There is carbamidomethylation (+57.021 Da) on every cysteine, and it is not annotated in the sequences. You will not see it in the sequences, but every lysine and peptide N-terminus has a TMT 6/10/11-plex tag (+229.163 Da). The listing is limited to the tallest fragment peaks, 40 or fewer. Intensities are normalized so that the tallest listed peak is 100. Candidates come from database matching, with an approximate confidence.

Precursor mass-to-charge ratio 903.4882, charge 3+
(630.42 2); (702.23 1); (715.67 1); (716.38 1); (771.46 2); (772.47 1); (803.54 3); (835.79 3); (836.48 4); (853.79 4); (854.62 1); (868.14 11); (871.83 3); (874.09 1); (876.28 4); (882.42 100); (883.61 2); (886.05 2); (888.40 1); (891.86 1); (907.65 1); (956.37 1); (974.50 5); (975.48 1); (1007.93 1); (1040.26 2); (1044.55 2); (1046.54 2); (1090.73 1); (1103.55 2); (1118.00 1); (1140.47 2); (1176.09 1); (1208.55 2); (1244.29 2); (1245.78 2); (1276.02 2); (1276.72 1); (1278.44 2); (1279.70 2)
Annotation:
y13^2 803.54
y14^2 868.14
b7 974.50
b8 1103.55
b7 iso1 975.48
Candidates:
1) SITVTQDEGIRPSTTM(+15.99)EGLAK (fairly high)
PTMs: oxidation on M16
Chemical formula: C109[13C]8H200N28[15N]2O40S
Theoretical neutral mass: 2707.4468 Da
Explained intensity: 12%
Source protein: 3-ketoacyl-CoA thiolase, peroxisomal (ACAA1, P09110)
Residues: 239-259
Order not shown by the fragments: S1-D7, G9-K21

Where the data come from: Sample origin: Homo sapiens. Digestion: trypsin. Precursors were fragmented using CID; instrument: Orbitrap Fusion Lumos. Fragment m/z values are accurate only to about 0.5.